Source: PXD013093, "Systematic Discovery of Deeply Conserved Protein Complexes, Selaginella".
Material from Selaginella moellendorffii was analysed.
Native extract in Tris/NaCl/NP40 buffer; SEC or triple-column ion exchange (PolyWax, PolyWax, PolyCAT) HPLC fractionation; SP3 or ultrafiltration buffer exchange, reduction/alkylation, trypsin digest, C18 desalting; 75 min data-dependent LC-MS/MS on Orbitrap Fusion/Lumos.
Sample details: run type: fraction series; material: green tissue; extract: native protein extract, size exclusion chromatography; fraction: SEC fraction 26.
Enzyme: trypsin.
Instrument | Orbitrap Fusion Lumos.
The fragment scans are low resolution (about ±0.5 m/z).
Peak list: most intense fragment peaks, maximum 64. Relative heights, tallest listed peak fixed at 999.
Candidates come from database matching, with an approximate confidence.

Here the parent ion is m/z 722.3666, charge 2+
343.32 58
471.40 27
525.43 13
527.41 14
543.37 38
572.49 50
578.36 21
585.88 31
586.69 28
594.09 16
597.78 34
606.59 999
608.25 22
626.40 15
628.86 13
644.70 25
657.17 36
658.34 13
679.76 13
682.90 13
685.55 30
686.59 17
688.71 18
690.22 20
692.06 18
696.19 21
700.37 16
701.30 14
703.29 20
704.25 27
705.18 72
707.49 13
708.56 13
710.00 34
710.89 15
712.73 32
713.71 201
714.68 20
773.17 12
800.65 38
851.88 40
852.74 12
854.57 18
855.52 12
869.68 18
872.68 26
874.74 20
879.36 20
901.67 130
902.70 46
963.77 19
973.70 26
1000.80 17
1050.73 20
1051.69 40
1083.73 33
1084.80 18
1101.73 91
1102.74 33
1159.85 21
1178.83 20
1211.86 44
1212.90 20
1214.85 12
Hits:
1) MTPNVTDITQPAR, very high
Mods: none
Molecular formula: C60H102N18O21S
Theoretical neutral mass: 1442.7188 Da
Share of listed intensity explained: 66%
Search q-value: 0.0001
Protein's organism: Selaginella moellendorffii
Residues whose order the peaks leave open: P3-V5, P11-R13
Assigned peaks: 471.40 (y(4)); 543.37 (b(5)); 572.49 (y(5)); 606.59 (y(11)^2+); 657.17 (y(12)^2+); 685.55 (y(6)); 686.59 (y(6) 13C); 713.71 (prec-18^2+); 800.65 (y(7)); 872.68 (b(8)); 901.67 (y(8)); 902.70 (y(8) 13C); 973.70 (b(9)); 1083.73 (b(10)-18); 1084.80 (b(10)-18 13C); 1101.73 (b(10)); 1102.74 (b(10) 13C); 1211.86 (y(11)); 1212.90 (y(11) 13C)